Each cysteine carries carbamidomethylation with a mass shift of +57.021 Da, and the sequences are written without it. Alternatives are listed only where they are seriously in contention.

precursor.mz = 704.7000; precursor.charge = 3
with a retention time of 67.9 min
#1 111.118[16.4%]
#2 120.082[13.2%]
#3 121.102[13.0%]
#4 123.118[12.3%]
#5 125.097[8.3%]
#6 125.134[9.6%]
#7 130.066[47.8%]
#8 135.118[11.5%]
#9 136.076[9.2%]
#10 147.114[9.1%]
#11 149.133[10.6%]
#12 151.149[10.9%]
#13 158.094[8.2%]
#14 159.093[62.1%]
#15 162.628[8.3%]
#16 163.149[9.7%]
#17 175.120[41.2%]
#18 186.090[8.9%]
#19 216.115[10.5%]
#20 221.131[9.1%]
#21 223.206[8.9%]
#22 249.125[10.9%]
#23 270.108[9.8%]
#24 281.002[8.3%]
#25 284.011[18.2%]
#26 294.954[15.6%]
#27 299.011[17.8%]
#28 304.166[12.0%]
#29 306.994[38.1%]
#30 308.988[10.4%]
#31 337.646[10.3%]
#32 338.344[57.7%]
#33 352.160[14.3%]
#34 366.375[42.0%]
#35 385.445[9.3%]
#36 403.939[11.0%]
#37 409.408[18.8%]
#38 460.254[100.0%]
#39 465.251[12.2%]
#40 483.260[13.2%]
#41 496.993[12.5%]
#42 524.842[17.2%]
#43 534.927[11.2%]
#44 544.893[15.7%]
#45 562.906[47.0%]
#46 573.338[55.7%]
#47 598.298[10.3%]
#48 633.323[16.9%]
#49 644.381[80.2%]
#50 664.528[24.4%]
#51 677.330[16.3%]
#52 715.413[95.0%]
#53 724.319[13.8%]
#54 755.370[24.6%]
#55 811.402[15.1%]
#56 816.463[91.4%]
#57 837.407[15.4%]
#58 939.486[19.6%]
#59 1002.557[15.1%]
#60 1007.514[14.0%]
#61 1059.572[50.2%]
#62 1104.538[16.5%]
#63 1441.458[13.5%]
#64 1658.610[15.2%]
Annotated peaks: 175.120 = y1 +R; 460.254 = y4 +GLD; 573.338 = y5 +L; 644.381 = y6 +A; 715.413 = y7 +A; 816.463 = y8 +T; 1002.557 = y9 +W; 1059.572 = y10 +G; 186.090 = b2 +AN; 483.260 = b5 +PSL; 811.402 = b8 +AQE; 352.160 = b4-18; 465.251 = b5-18; 158.094 = a2; 159.093 = Imm-W
Peptide call: ANPSLAQEELGWTAALGLDR - confident
PTMs: none
Precursor error: +6.4 ppm
Backbone bonds with an ion: 11 of 19
Order taken from the database: A1-N2, P3-L5, A6-E8, E9-L10, G17-D19

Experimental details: Sample from Homo sapiens. The technique used to fragment the peptides was HCD.